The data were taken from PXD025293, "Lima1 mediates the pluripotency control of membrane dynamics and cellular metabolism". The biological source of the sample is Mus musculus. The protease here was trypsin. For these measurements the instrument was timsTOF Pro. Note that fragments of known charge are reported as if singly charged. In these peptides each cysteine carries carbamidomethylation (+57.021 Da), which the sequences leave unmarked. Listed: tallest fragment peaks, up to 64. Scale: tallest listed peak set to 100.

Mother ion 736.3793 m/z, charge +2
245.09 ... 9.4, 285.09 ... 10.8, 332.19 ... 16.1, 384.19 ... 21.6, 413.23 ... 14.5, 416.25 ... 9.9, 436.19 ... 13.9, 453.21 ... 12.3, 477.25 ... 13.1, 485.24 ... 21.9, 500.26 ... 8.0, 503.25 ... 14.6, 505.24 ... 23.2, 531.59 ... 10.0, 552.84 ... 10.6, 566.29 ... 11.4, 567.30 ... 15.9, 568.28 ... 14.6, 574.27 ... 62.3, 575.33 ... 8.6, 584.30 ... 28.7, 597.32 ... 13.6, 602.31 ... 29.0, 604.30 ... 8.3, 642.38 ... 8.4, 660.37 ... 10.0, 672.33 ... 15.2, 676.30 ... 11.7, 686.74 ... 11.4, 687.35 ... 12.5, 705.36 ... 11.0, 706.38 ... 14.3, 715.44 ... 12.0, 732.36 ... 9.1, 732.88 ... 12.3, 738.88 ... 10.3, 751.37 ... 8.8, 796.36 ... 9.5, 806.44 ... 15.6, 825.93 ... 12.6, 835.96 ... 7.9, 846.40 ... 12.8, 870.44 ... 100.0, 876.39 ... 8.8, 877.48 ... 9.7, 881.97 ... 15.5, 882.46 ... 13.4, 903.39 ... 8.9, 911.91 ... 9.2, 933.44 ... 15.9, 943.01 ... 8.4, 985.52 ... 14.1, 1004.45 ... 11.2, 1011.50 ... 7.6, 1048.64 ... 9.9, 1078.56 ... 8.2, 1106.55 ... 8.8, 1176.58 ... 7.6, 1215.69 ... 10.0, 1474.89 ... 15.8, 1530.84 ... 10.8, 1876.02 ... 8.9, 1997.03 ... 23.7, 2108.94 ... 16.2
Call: NSSLTVPM[+15.9949]FLSLF - 85%; something unlisted - 15%
Mods: oxidation on M8
Elemental formula: C68H106N14O20S
Cleavages seen: 4 of 12
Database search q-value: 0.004
Protein: Myb-binding protein 1A (Mybbp1a, Q7TPV4)
Residues: 985-997
Termini: one end was not made by the enzyme
Fragment annotation:
245.09 ... 9.4 "?", 285.09 ... 10.8 "?", 332.19 ... 16.1 "?", 384.19 ... 21.6 "b4-18", 413.23 ... 14.5 "?", 416.25 ... 9.9 "?", 436.19 ... 13.9 "?", 453.21 ... 12.3 "?", 477.25 ... 13.1 "?", 485.24 ... 21.9 "b5-18", 500.26 ... 8.0 "?", 503.25 ... 14.6 "b5", 505.24 ... 23.2 "?", 531.59 ... 10.0 "?", 552.84 ... 10.6 "?", 566.29 ... 11.4 "?", 567.30 ... 15.9 "?", 568.28 ... 14.6 "?", 574.27 ... 62.3 "?", 575.33 ... 8.6 "?", 584.30 ... 28.7 "b6-18", 597.32 ... 13.6 "?", 602.31 ... 29.0 "b6", 604.30 ... 8.3 "?", 642.38 ... 8.4 "?", 660.37 ... 10.0 "?", 672.33 ... 15.2 "?", 676.30 ... 11.7 "?", 686.74 ... 11.4 "?", 687.35 ... 12.5 "?", 705.36 ... 11.0 "internal-PM[+15.9949]FLSL", 706.38 ... 14.3 "?", 715.44 ... 12.0 "?", 732.36 ... 9.1 "?", 732.88 ... 12.3 "?", 738.88 ... 10.3 "?", 751.37 ... 8.8 "?", 796.36 ... 9.5 "?", 806.44 ... 15.6 "y7-64", 825.93 ... 12.6 "?", 835.96 ... 7.9 "?", 846.40 ... 12.8 "b8", 870.44 ... 100.0 "y7", 876.39 ... 8.8 "?", 877.48 ... 9.7 "?", 881.97 ... 15.5 "?", 882.46 ... 13.4 "?", 903.39 ... 8.9 "?", 911.91 ... 9.2 "?", 933.44 ... 15.9 "?", 943.01 ... 8.4 "?", 985.52 ... 14.1 "?", 1004.45 ... 11.2 "?", 1011.50 ... 7.6 "?", 1048.64 ... 9.9 "?", 1078.56 ... 8.2 "a10", 1106.55 ... 8.8 "b10", 1176.58 ... 7.6 "?", 1215.69 ... 10.0 "?", 1474.89 ... 15.8 "?", 1530.84 ... 10.8 "?", 1876.02 ... 8.9 "?", 1997.03 ... 23.7 "?", 2108.94 ... 16.2 "?"